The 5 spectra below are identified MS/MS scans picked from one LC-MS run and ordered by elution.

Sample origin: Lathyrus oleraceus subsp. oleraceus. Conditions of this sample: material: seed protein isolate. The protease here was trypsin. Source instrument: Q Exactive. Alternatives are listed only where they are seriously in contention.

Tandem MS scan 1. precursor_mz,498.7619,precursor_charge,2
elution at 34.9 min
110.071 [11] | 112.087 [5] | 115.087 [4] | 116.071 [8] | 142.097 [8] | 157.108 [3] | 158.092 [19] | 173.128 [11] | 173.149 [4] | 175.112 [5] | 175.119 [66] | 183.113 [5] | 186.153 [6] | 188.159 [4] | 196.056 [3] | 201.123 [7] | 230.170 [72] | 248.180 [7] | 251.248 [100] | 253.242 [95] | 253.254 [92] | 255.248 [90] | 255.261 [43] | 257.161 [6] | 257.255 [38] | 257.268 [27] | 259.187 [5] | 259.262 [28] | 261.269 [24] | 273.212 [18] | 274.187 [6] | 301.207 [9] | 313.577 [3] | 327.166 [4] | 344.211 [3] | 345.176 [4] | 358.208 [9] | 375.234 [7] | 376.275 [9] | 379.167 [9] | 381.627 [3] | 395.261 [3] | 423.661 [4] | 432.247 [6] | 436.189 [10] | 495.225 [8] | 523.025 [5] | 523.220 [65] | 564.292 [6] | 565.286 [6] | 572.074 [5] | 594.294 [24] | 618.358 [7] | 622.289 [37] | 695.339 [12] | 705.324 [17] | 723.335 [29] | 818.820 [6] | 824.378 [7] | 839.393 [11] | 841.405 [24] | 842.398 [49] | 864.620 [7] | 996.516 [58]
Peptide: [+229.1629]-C[+45.9877]GSVTVR 0.90
Peaks accounted for:
110.071 [11] ? | 112.087 [5] Imm-R-NH3 | 115.087 [4] ? | 116.071 [8] ? | 142.097 [8] ? | 157.108 [3] y1-H2O | 158.092 [19] y1-NH3 | 173.128 [11] ? | 173.149 [4] ? | 175.112 [5] ? | 175.119 [66] y1 | 183.113 [5] ? | 186.153 [6] ? | 188.159 [4] ? | 196.056 [3] ? | 201.123 [7] ? | 230.170 [72] cleaved tag | 248.180 [7] ? | 251.248 [100] ? | 253.242 [95] ? | 253.254 [92] ? | 255.248 [90] ? | 255.261 [43] ? | 257.161 [6] y2-NH3 | 257.255 [38] ? | 257.268 [27] ? | 259.187 [5] ? | 259.262 [28] ? | 261.269 [24] ? | 273.212 [18] ? | 274.187 [6] y2 | 301.207 [9] ? | 313.577 [3] ? | 327.166 [4] ? | 344.211 [3] ? | 345.176 [4] GSVT internal | 358.208 [9] y3-NH3 | 375.234 [7] y3 | 376.275 [9] ? | 379.167 [9] b1 | 381.627 [3] ? | 395.261 [3] ? | 423.661 [4] ? | 432.247 [6] ? | 436.189 [10] b2 | 495.225 [8] a3 | 523.025 [5] ? | 523.220 [65] b3 | 564.292 [6] ? | 565.286 [6] ? | 572.074 [5] ? | 594.294 [24] a4 | 618.358 [7] y6 | 622.289 [37] b4 | 695.339 [12] a5 | 705.324 [17] b5-H2O | 723.335 [29] b5 | 818.820 [6] ? | 824.378 [7] ? | 839.393 [11] ? | 841.405 [24] ? | 842.398 [49] ? | 864.620 [7] ? | 996.516 [58] precursor

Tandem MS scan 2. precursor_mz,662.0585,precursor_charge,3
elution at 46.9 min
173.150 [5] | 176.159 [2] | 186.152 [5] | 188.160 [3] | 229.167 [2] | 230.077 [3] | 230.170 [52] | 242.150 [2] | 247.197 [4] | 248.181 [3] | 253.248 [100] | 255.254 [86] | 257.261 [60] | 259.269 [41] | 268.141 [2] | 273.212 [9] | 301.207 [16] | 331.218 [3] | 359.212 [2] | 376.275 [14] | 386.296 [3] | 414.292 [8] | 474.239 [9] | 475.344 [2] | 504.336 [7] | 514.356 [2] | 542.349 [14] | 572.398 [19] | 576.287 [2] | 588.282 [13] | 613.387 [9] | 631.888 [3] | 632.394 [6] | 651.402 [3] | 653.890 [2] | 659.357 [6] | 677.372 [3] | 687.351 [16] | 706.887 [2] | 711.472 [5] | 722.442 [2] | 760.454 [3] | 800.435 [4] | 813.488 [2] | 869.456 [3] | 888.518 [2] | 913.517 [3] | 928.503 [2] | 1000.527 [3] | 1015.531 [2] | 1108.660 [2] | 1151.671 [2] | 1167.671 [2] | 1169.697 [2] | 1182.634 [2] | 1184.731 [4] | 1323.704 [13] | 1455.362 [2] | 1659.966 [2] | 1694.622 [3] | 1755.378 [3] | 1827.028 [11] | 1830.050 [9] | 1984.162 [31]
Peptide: [+229.1629]-EDNVISQIQRPVK[+229.1629] 0.99
Chemical formula: C81[13C]8H152N22[15N]2O26
Precursor mass error: +0.9 ppm
Intensity explained: 29%
Order taken from the database: S6-Q7, I8-R10
Peaks accounted for:
173.150 [5] ? | 176.159 [2] ? | 186.152 [5] ? | 188.160 [3] ? | 229.167 [2] ? | 230.077 [3] ? | 230.170 [52] cleaved tag | 242.150 [2] ? | 247.197 [4] ? | 248.181 [3] ? | 253.248 [100] ? | 255.254 [86] ? | 257.261 [60] ? | 259.269 [41] ? | 268.141 [2] ? | 273.212 [9] ? | 301.207 [16] ? | 331.218 [3] a1 | 359.212 [2] b1 | 376.275 [14] y1 | 386.296 [3] ? | 414.292 [8] ? | 474.239 [9] b2 | 475.344 [2] y2 | 504.336 [7] ? | 514.356 [2] ? | 542.349 [14] ? | 572.398 [19] y3 | 576.287 [2] ? | 588.282 [13] b3 | 613.387 [9] ? | 631.888 [3] ? | 632.394 [6] ? | 651.402 [3] ? | 653.890 [2] ? | 659.357 [6] a4 | 677.372 [3] ? | 687.351 [16] b4 | 706.887 [2] b10++ | 711.472 [5] y4-NH3 | 722.442 [2] ? | 760.454 [3] ? | 800.435 [4] b5 | 813.488 [2] y12++ | 869.456 [3] b6-H2O | 888.518 [2] ? | 913.517 [3] ? | 928.503 [2] ? | 1000.527 [3] ? | 1015.531 [2] b7 | 1108.660 [2] ? | 1151.671 [2] ? | 1167.671 [2] ? | 1169.697 [2] ? | 1182.634 [2] ? | 1184.731 [4] y8 | 1323.704 [13] ? | 1455.362 [2] ? | 1659.966 [2] ? | 1694.622 [3] ? | 1755.378 [3] ? | 1827.028 [11] ? | 1830.050 [9] ? | 1984.162 [31] precursor

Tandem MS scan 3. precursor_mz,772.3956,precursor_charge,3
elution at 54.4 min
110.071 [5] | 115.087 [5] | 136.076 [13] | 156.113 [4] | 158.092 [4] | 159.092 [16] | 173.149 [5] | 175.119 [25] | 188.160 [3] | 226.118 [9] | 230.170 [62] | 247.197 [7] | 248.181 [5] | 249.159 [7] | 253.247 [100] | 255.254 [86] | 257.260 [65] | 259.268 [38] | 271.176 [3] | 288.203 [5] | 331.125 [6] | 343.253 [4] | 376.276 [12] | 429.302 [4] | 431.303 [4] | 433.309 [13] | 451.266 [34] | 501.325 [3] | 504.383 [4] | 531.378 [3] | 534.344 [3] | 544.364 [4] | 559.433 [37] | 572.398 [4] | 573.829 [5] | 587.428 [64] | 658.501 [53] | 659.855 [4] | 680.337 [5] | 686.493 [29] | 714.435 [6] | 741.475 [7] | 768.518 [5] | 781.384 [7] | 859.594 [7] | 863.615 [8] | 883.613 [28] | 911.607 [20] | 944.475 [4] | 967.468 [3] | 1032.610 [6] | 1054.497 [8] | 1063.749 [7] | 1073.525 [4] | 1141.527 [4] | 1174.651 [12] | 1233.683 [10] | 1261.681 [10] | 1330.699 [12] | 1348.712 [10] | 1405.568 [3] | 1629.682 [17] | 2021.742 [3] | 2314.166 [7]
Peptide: [+229.1629]-K[+229.1629]VPQC[+45.9877]NSSWTNDYIR 0.90
Source protein: Acetyltransferase component of pyruvate dehydrogenase complex (KIW84_045811, A0A9D5AXP6)
Peaks accounted for:
110.071 [5] ? | 115.087 [5] ? | 136.076 [13] Imm-Y | 156.113 [4] ? | 158.092 [4] y1-NH3 | 159.092 [16] Imm-W | 173.149 [5] ? | 175.119 [25] y1 | 188.160 [3] ? | 226.118 [9] PQ internal | 230.170 [62] cleaved tag | 247.197 [7] ? | 248.181 [5] ? | 249.159 [7] ? | 253.247 [100] ? | 255.254 [86] ? | 257.260 [65] ? | 259.268 [38] ? | 271.176 [3] y2-NH3 | 288.203 [5] y2 | 331.125 [6] TND internal | 343.253 [4] ? | 376.276 [12] ? | 429.302 [4] ? | 431.303 [4] ? | 433.309 [13] ? | 451.266 [34] y3 | 501.325 [3] ? | 504.383 [4] ? | 531.378 [3] ? | 534.344 [3] ? | 544.364 [4] ? | 559.433 [37] a1 | 572.398 [4] ? | 573.829 [5] ? | 587.428 [64] b1 | 658.501 [53] a2 | 659.855 [4] ? | 680.337 [5] y5 | 686.493 [29] b2 | 714.435 [6] ? | 741.475 [7] ? | 768.518 [5] ? | 781.384 [7] y6 | 859.594 [7] ? | 863.615 [8] ? | 883.613 [28] a4 | 911.607 [20] b4 | 944.475 [4] ? | 967.468 [3] y7 | 1032.610 [6] ? | 1054.497 [8] y8 | 1063.749 [7] ? | 1073.525 [4] ? | 1141.527 [4] y9 | 1174.651 [12] b6 | 1233.683 [10] a7 | 1261.681 [10] b7 | 1330.699 [12] b8-H2O | 1348.712 [10] b8 | 1405.568 [3] ? | 1629.682 [17] y13 | 2021.742 [3] ? | 2314.166 [7] ?

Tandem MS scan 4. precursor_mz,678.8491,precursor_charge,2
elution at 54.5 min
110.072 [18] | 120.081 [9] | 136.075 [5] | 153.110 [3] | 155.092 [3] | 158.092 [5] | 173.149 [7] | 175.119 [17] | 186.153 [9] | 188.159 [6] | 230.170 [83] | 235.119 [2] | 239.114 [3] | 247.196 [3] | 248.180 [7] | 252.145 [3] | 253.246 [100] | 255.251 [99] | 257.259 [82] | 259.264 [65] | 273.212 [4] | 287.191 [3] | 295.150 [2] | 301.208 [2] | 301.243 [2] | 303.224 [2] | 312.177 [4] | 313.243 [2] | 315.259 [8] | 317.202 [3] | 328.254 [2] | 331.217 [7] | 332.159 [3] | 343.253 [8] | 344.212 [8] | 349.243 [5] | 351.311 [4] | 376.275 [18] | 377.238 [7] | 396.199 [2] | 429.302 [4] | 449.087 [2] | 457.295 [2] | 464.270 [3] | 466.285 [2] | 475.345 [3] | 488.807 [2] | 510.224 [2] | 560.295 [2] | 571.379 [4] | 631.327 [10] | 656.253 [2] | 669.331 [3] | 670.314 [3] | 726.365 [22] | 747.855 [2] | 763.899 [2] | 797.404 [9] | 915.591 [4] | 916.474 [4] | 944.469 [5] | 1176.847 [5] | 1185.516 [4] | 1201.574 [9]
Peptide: [+229.1629]-FSFDAFTHR 0.99
Chemical formula: C61[13C]4H90N15[15N]O16
Precursor mass error: +0.8 ppm
Intensity explained: 28%
Source protein: Aldehyde dehydrogenase (KIW84_052623, A0A9D5AFH7)
Order taken from the database: F3-D4
Peaks accounted for:
110.072 [18] Imm-H | 120.081 [9] Imm-F | 136.075 [5] ? | 153.110 [3] ? | 155.092 [3] ? | 158.092 [5] y1-NH3 | 173.149 [7] ? | 175.119 [17] y1 | 186.153 [9] ? | 188.159 [6] ? | 230.170 [83] cleaved tag | 235.119 [2] ? | 239.114 [3] ? | 247.196 [3] ? | 248.180 [7] ? | 252.145 [3] ? | 253.246 [100] ? | 255.251 [99] ? | 257.259 [82] ? | 259.264 [65] ? | 273.212 [4] ? | 287.191 [3] ? | 295.150 [2] y2-NH3 | 301.208 [2] ? | 301.243 [2] ? | 303.224 [2] ? | 312.177 [4] y2 | 313.243 [2] ? | 315.259 [8] ? | 317.202 [3] ? | 328.254 [2] ? | 331.217 [7] ? | 332.159 [3] ? | 343.253 [8] ? | 344.212 [8] ? | 349.243 [5] a1 | 351.311 [4] ? | 376.275 [18] ? | 377.238 [7] b1 | 396.199 [2] y3-NH3 | 429.302 [4] ? | 449.087 [2] ? | 457.295 [2] ? | 464.270 [3] b2 | 466.285 [2] ? | 475.345 [3] ? | 488.807 [2] ? | 510.224 [2] ? | 560.295 [2] y4 | 571.379 [4] ? | 631.327 [10] y5 | 656.253 [2] ? | 669.331 [3] ? | 670.314 [3] ? | 726.365 [22] b4 | 747.855 [2] ? | 763.899 [2] ? | 797.404 [9] b5 | 915.591 [4] ? | 916.474 [4] a6 | 944.469 [5] b6 | 1176.847 [5] ? | 1185.516 [4] ? | 1201.574 [9] ?

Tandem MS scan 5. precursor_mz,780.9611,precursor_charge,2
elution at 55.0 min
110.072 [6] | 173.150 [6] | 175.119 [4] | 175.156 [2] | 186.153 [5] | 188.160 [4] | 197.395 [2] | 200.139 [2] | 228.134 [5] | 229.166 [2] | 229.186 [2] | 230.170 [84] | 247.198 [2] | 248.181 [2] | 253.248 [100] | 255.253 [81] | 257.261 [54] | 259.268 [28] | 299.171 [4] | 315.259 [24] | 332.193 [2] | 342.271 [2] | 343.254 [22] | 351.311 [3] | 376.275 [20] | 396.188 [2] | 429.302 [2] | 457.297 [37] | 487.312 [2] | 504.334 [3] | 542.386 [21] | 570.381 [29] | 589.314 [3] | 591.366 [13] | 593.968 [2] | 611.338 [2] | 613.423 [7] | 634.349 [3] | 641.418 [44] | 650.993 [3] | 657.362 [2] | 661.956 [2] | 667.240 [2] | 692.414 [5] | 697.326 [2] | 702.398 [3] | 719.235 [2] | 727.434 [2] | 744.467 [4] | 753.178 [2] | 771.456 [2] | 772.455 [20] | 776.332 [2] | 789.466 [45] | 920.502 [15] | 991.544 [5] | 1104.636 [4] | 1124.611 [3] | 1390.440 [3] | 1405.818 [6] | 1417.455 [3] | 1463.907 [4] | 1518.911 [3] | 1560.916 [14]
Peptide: [+229.1629]-INLAMPTSQK[+229.1629] 0.99
Chemical formula: C63[13C]8H123N15[15N]2O19S
Precursor mass error: -2.2 ppm
Intensity explained: 54%
Source protein: methylmalonate-semialdehyde dehydrogenase (CoA acylating) (KIW84_072668, A0A9D4VLW2)
Order taken from the database: none
Peaks accounted for:
110.072 [6] ? | 173.150 [6] ? | 175.119 [4] ? | 175.156 [2] ? | 186.153 [5] ? | 188.160 [4] ? | 197.395 [2] ? | 200.139 [2] ? | 228.134 [5] ? | 229.166 [2] ? | 229.186 [2] ? | 230.170 [84] cleaved tag | 247.198 [2] ? | 248.181 [2] ? | 253.248 [100] ? | 255.253 [81] ? | 257.261 [54] ? | 259.268 [28] ? | 299.171 [4] NLA internal | 315.259 [24] a1 | 332.193 [2] ? | 342.271 [2] ? | 343.254 [22] b1 | 351.311 [3] ? | 376.275 [20] y1 | 396.188 [2] ? | 429.302 [2] a2 | 457.297 [37] b2 | 487.312 [2] y2-NH3 | 504.334 [3] y2 | 542.386 [21] a3 | 570.381 [29] b3 | 589.314 [3] ? | 591.366 [13] y3 | 593.968 [2] ? | 611.338 [2] ? | 613.423 [7] a4 | 634.349 [3] ? | 641.418 [44] b4 | 650.993 [3] ? | 657.362 [2] ? | 661.956 [2] ? | 667.240 [2] ? | 692.414 [5] y4 | 697.326 [2] ? | 702.398 [3] ? | 719.235 [2] ? | 727.434 [2] ? | 744.467 [4] a5 | 753.178 [2] ? | 771.456 [2] y5-H2O | 772.455 [20] b5 | 776.332 [2] ? | 789.466 [45] y5 | 920.502 [15] y6 | 991.544 [5] y7 | 1104.636 [4] y8 | 1124.611 [3] ? | 1390.440 [3] ? | 1405.818 [6] ? | 1417.455 [3] ? | 1463.907 [4] ? | 1518.911 [3] ? | 1560.916 [14] precursor